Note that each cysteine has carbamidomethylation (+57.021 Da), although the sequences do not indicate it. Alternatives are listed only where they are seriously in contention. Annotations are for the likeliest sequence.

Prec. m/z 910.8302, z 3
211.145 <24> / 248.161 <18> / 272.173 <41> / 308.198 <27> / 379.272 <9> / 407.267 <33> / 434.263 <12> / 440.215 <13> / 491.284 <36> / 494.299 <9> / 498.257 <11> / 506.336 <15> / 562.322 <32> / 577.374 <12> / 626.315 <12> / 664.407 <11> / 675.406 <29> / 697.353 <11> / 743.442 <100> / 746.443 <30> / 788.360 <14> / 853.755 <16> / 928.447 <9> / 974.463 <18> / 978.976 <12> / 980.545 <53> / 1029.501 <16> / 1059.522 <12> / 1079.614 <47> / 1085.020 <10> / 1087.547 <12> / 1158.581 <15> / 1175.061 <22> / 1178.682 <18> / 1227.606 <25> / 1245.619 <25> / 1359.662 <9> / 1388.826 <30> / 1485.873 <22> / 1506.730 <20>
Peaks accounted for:
248.161  y2 +TK
434.263  y4 +SV
491.284  y5 +G
562.322  y6 +A
675.406  y7 +L
746.443  y8 +A
980.545  y10 +AY
1079.614  y11 +V
1178.682  y12 +V
1388.826  y14 +PL
1485.873  y15 +P
743.442  y15 2+
498.257  b5
626.315  b6 +Q
697.353  b7 +A
974.463  b9 +NY
1087.547  b10 +L
1158.581  b11 +A
1245.619  b12 +S
1227.606  b12-H2O
211.145  PL internal
308.198  PPL internal
407.267  PPLV internal
440.215  PDVQ internal
506.336  PPLVV internal
Ranking: {"VSPDVQANYLASPPLVVAYALAGSVTK": "99%"}
Elemental formula: C125H200N30O38; Error: +1.8 ppm; Backbone bonds with an ion: 17 of 26; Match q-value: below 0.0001; Measured neutral mass: 2729.469 Da; Order not fixed by the main ion series: V1-V5, N8-Y9, P14-L15, A18-Y19, S24-V25, T26-K27
Further peaks fit a co-eluting peptide: ATPIYQTTSYVFDDADHAASLFGLK/3 at m/z 911.11, with y5 577.374, y6 664.407, y13 1359.662, y14 1506.730

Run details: Proteolytic enzyme: trypsin. Instrument of acquisition: Q Exactive.